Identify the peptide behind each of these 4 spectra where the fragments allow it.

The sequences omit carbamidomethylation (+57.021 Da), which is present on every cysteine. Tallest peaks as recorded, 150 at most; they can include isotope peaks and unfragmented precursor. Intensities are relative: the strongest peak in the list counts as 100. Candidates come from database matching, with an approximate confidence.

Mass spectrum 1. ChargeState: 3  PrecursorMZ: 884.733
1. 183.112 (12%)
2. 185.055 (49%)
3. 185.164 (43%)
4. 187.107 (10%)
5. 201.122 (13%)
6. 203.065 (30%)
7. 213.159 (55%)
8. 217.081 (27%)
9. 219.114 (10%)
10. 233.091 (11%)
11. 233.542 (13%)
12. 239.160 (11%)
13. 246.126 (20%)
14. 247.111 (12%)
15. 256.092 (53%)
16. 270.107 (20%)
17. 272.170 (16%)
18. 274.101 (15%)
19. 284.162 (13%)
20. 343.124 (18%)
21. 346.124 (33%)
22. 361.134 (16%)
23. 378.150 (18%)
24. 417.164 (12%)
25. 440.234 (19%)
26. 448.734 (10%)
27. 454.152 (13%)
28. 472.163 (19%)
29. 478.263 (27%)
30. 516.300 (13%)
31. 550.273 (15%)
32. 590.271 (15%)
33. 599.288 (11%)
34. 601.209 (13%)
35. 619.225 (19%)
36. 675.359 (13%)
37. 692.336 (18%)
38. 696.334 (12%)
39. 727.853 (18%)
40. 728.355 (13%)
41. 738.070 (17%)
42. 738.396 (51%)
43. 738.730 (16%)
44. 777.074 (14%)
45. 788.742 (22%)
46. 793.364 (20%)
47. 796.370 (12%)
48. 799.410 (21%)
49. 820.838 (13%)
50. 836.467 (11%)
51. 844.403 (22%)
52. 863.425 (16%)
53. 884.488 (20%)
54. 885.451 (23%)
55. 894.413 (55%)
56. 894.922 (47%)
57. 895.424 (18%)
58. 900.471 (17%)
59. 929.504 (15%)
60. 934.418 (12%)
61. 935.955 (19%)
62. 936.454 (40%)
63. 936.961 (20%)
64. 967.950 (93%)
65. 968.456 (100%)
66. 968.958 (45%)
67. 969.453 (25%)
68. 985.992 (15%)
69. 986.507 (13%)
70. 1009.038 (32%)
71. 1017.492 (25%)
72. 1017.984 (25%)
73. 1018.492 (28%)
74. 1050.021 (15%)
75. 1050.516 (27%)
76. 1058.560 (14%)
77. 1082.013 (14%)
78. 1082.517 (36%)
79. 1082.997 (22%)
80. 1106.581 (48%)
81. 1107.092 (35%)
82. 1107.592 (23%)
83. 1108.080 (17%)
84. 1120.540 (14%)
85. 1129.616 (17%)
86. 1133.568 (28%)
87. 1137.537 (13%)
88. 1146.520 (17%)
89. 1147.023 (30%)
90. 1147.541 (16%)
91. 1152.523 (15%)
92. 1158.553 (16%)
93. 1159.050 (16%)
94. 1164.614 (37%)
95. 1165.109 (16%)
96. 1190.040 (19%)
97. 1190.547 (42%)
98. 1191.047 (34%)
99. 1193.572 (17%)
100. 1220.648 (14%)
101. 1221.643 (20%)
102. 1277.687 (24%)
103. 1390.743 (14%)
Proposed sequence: DSASEEVFTTMASVCHTLM(ox)VQHR, 0.99
Elemental formula: C109H174N32O39S3; Monoisotopic mass: 2651.1778 Da; Cleavages seen: 14 of 22; Taxon: Homo sapiens; Neutral mass: 2651.177 Da
Fragment assignments: 185.055: b(2)-H2O | 203.065: b(2) | 256.092: b(3)-H2O | 274.101: b(3) | 343.124: b(4)-H2O | 346.124: internal-SEE | 361.134: b(4) | 417.164: internal-ASEE | 440.234: y(3) | 472.163: b(5)-H2O | 590.271: y(9)-H2O 2+ | 599.288: y(9) 2+ | 601.209: b(6)-H2O | 619.225: b(6) | 692.336: y(11) 2+ | 727.853: y(12) 2+ | 728.355: y(12) 2+ isotope | 793.364: y(13) 2+ | 799.410: y(6) | 836.467: y(7)-CH4SO | 894.413: y(15) 2+ | 894.922: y(15) 2+ isotope | 895.424: y(15) 2+ 2nd isotope | 900.471: y(7) | 935.955: y(16)-CH4SO 2+ | 936.454: y(16)-CH4SO 2+ isotope | 936.961: y(16)-CH4SO 2+ 2nd isotope | 967.950: y(16) 2+ | 968.456: y(16) 2+ isotope | 968.958: y(16) 2+ 2nd isotope | 969.453: y(16) 2+ 3rd isotope | 1017.492: y(17) 2+ | 1017.984: y(17) 2+ isotope | 1018.492: y(17) 2+ 2nd isotope | 1082.013: y(18) 2+ | 1133.568: y(9)-CH4SO | 1137.537: y(19)-H2O 2+ | 1146.520: y(19) 2+ | 1147.023: y(19) 2+ isotope | 1147.541: y(19) 2+ 2nd isotope | 1190.040: y(20) 2+ | 1190.547: y(20) 2+ isotope | 1191.047: y(20) 2+ 2nd isotope

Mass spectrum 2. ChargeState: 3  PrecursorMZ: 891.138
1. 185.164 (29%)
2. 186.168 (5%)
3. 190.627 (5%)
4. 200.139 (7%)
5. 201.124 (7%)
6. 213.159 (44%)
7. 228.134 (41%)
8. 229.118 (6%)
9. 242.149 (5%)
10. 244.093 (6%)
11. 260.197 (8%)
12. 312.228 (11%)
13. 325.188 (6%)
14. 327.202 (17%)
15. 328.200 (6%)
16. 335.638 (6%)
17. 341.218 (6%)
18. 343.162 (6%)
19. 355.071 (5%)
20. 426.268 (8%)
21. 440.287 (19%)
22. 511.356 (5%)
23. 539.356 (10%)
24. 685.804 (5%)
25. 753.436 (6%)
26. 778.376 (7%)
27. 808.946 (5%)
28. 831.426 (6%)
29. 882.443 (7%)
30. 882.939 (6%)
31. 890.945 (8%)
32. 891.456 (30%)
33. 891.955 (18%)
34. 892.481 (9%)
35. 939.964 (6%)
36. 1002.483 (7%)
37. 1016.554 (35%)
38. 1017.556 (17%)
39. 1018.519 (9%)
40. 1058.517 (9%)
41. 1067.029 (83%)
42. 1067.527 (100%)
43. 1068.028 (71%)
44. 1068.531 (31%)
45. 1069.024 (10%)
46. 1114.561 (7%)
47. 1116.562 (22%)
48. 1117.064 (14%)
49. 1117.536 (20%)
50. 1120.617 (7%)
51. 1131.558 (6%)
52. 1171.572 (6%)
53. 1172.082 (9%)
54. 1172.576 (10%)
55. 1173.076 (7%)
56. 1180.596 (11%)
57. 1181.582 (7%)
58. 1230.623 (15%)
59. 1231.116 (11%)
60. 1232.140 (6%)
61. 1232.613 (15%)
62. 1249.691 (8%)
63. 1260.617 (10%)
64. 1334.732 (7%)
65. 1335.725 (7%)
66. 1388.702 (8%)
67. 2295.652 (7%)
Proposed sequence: unidentified
Neutral mass: 2670.392 Da

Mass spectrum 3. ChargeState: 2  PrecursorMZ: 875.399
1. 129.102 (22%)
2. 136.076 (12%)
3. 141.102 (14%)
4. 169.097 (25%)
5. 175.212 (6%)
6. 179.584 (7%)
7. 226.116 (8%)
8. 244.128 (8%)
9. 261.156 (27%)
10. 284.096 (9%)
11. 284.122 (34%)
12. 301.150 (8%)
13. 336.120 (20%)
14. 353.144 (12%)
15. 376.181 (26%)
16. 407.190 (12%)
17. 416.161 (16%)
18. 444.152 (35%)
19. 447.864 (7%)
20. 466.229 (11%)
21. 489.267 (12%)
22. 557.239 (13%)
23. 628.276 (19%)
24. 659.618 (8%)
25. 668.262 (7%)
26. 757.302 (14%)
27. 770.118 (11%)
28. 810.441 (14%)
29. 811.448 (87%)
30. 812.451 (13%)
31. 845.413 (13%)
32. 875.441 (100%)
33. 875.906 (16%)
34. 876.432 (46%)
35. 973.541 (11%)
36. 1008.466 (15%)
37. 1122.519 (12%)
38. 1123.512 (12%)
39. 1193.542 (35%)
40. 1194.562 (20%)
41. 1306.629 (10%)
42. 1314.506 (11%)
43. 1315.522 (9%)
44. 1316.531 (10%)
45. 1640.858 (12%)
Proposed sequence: PADCIANYNNQLDNK, 0.99
Elemental formula: C72H112N22O27S; Monoisotopic mass: 1748.7788 Da; Cleavages seen: 10 of 14; Taxon: Homo sapiens; Neutral mass: 1748.783 Da
Fragment assignments: 129.102: y(1)-H2O | 136.076: immonium Y | 141.102: a(2) | 169.097: b(2) | 244.128: y(2)-NH3 | 261.156: y(2) | 284.122: b(3) | 376.181: y(3) | 416.161: a(4) | 444.152: b(4) | 489.267: y(4) | 557.239: b(5) | 628.276: b(6) | 845.413: y(7) | 1008.466: y(8) | 1122.519: y(9) | 1123.512: y(9) isotope | 1193.542: y(10) | 1194.562: y(10) isotope | 1306.629: y(11)

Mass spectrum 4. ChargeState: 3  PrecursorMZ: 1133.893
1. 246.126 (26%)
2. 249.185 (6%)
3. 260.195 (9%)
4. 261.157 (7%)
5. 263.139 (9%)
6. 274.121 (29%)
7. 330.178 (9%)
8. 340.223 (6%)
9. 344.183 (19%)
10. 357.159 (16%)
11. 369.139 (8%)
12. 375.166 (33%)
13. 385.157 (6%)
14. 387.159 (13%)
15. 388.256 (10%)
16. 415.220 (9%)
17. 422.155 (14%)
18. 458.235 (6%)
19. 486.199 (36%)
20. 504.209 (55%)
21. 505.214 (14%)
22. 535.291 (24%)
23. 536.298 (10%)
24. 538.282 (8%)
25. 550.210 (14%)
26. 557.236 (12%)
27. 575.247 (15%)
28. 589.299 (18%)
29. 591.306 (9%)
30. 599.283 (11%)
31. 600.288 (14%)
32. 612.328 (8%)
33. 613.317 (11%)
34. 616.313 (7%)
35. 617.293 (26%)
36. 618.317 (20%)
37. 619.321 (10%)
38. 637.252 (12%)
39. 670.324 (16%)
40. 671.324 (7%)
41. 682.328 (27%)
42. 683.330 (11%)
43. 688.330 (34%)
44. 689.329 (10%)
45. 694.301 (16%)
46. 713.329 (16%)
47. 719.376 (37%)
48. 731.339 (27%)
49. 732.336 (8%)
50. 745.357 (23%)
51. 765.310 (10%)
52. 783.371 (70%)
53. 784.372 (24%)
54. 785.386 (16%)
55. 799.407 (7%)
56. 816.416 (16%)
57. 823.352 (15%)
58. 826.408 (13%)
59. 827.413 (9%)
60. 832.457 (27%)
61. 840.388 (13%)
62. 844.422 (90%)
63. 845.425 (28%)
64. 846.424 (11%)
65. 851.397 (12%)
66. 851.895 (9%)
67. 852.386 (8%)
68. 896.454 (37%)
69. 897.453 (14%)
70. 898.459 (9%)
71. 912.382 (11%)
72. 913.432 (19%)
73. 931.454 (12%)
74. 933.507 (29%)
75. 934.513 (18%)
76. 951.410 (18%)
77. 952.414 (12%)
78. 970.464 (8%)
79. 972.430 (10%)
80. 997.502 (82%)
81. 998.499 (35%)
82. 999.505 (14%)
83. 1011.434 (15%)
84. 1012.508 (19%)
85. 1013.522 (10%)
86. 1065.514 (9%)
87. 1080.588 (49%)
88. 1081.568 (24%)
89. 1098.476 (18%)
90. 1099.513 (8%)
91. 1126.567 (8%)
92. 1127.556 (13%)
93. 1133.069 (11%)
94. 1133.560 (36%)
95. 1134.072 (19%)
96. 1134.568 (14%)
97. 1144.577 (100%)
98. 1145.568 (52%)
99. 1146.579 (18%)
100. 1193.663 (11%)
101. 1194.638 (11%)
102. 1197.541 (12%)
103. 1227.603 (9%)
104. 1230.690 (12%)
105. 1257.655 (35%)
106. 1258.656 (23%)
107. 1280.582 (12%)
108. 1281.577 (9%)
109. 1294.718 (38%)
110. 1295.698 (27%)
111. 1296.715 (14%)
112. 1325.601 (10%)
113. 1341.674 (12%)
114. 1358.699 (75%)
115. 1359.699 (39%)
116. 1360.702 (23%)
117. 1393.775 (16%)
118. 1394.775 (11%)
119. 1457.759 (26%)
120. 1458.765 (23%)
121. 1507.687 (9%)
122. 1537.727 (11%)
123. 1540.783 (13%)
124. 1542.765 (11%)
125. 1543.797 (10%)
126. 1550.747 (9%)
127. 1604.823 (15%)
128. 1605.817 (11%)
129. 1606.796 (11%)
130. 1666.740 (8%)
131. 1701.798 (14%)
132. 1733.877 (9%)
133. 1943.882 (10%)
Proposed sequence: CLTEIAGVSVSQYEEQFVTLFTLTM(ox)M(ox)QLK as its M+1 isotope, 0.99
Elemental formula: C150H240N34O49S3; Monoisotopic mass: 3397.6496 Da; Cleavages seen: 22 of 28; Taxon: Homo sapiens; Neutral mass: 3398.657 Da (M+1 peak)
Fragment assignments: 246.126: a(2) | 260.195: y(2) | 261.157: internal-LF | 274.121: b(2) | 344.183: internal-LTE | 357.159: b(3)-H2O | 375.166: b(3) | 388.256: y(3) | 415.220: internal-TEIA | 422.155: internal-YEE | 486.199: b(4)-H2O | 504.209: b(4) | 505.214: b(4) isotope | 535.291: y(4) | 536.298: y(4) isotope | 550.210: internal-QYEE | 589.299: a(5) | 599.283: b(5)-H2O | 600.288: b(5)-H2O isotope | 617.293: b(5) | 618.317: y(5)-CH4SO | 619.321: y(5)-CH4SO isotope | 670.324: b(6)-H2O | 671.324: b(6)-H2O isotope | 682.328: y(5) | 683.330: y(5) isotope | 688.330: b(6) | 689.329: b(6) isotope | 719.376: y(6)-CH4SO | 745.357: b(7) | 783.371: y(6) | 784.372: y(6) isotope | 785.386: y(6) 2nd isotope | 816.416: a(8) | 826.408: b(8)-H2O | 827.413: b(8)-H2O isotope | 832.457: y(7)-CH4SO | 844.422: b(8) | 845.425: b(8) isotope | 846.424: b(8) 2nd isotope | 896.454: y(7) | 897.453: y(7) isotope | 898.459: y(7) 2nd isotope | 913.432: b(9)-H2O | 931.454: b(9) | 933.507: y(8)-CH4SO | 934.513: y(8)-CH4SO isotope | 997.502: y(8) | 998.499: y(8) isotope | 999.505: y(8) 2nd isotope | 1012.508: b(10)-H2O | 1013.522: b(10)-H2O isotope | 1126.567: y(9)-H2O | 1127.556: precursor-H2O 3+ | 1133.560: precursor 3+ | 1144.577: y(9) | 1145.568: y(9) isotope | 1146.579: y(9) 2nd isotope | 1193.663: y(10)-CH4SO | 1227.603: b(12)-H2O | 1257.655: y(10) | 1258.656: y(10) isotope | 1294.718: y(11)-CH4SO | 1341.674: y(11)-NH3 | 1358.699: y(11) | 1359.699: y(11) isotope | 1360.702: y(11) 2nd isotope | 1393.775: y(12)-CH4SO | 1394.775: y(12)-CH4SO isotope | 1457.759: y(12) | 1458.765: y(12) isotope | 1537.727: b(14) | 1604.823: y(13) | 1605.817: y(13) isotope | 1606.796: y(13) 2nd isotope | 1666.740: b(15)

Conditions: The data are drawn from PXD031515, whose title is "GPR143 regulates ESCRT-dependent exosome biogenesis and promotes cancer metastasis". The sample was obtained from Homo sapiens. Recorded on Q Exactive.